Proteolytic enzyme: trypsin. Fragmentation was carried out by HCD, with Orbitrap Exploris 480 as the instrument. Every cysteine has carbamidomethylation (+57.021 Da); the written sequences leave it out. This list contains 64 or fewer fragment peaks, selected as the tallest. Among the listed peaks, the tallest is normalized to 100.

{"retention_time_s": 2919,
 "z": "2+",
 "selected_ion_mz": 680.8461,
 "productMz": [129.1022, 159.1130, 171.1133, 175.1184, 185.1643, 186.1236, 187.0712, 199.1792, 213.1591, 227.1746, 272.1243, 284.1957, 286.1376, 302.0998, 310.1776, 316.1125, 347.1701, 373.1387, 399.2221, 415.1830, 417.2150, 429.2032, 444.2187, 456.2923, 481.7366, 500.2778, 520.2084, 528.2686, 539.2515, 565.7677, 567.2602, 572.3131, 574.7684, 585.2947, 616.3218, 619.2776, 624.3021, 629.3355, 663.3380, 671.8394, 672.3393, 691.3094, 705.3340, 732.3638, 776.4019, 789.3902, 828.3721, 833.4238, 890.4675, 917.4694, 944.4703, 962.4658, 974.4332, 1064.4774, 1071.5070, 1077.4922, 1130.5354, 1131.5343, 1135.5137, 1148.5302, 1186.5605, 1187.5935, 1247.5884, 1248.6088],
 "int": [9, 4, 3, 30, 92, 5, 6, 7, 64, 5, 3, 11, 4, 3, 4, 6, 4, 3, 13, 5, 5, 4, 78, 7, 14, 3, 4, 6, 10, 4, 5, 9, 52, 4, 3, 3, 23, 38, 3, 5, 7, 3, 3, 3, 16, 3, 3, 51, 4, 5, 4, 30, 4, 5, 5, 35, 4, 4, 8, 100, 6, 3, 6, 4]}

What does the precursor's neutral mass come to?
Taking the proton mass 1.00728 off the m/z and then multiplying by 2 gives 1359.678 Da.

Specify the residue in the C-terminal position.
R, that is, arginine.

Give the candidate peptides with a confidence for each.
* IVADEGFGKPGDR [99%]

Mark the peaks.
y(1) = 175.1184; y(3) = 347.1701; y(4) = 444.2187; y(5) = 572.3131; y(6) = 629.3355; y(7) = 776.4019; y(8) = 833.4238; y(8)++ = 417.2150; y(9) = 962.4658; y(9)++ = 481.7366; y(10) = 1077.4922; y(10)++ = 539.2515; y(11) = 1148.5302; y(11)++ = 574.7684; y(12) = 1247.5884; y(12)++ = 624.3021; b(2) = 213.1591; b(3) = 284.1957; b(4) = 399.2221; b(5) = 528.2686; b(9) = 917.4694; b(12) = 1186.5605; y(11)-H2O++ = 565.7677; a(2) = 185.1643; precursor-H2O++ = 671.8394; int. VA = 171.1133; int. GK = 186.1236; int. AD = 187.0712; int. VAD = 286.1376; int. DEG = 302.0998; int. ADE = 316.1125; int. VADE = 415.1830; precursor-H2O++ 13C = 672.3393

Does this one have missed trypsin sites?
None present.

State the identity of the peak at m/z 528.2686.
The peak at m/z 528.2686 is assigned to b(5), which represents the first 5 residues (IVADE), charge 1+.